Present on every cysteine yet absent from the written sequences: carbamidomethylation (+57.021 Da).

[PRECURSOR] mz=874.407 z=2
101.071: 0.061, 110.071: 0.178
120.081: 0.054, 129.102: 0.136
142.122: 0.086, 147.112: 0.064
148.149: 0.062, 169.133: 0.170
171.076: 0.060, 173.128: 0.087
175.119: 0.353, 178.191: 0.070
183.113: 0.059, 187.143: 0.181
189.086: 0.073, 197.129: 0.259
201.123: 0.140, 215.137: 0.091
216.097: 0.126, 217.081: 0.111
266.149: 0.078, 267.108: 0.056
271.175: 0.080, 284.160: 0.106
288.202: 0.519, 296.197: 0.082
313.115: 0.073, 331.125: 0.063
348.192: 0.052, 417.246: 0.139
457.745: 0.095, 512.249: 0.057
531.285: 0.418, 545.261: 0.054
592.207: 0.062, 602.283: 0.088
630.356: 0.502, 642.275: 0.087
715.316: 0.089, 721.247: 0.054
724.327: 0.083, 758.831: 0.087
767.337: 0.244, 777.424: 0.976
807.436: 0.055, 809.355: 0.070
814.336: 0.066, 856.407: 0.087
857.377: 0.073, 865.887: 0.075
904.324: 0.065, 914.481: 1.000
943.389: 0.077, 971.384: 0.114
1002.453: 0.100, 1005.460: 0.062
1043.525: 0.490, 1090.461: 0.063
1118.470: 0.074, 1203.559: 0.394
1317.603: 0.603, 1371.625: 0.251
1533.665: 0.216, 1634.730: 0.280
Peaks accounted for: y1 +R (175.12), y2 +L (288.20), y3 +E (417.25), y4 +N (531.29), y5 +V (630.36), y6 +F (777.42), y7 +H (914.48), y7 2+ (457.75), y8 +E (1043.53), y9 +C (1203.56), y9 2+ (602.28), y10 +N (1317.60), y12 +SE (1533.67), y12 2+ (767.34), y13 +T (1634.73), b2 +LT (215.14), b5 +SEN (545.26), b8 +CEH (971.38), b9 +F (1118.47), y2-NH3 (271.18), y11-NH3 2+ (715.32), y12-NH3 2+ (758.83), y13-NH3 2+ (809.36), b2-H2O (197.13), b3-H2O (284.16), a2 (187.14), a8 (943.39), a9 (1090.46), prec-NH3 2+ (865.89), internal TS-H2O (171.08), internal TS (189.09), internal SE (217.08), internal EH (267.11), internal SEN-H2O (313.12), internal SEN (331.13), imm H (110.07), imm F (120.08)
Assignment: LTSENCEHFVNELR - 99%
Modified residues: only the fixed ones
Formula: C73H114N22O26S
Theoretical neutral mass: 1746.7995 Da
Bond coverage: 12 of 13
Observed mass: 1746.799 Da
Residues whose order the peaks leave open: S3-E4

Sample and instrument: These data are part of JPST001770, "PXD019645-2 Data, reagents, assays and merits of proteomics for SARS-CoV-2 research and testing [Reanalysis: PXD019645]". Protease for the digest: trypsin. MS used: Orbitrap Fusion Lumos.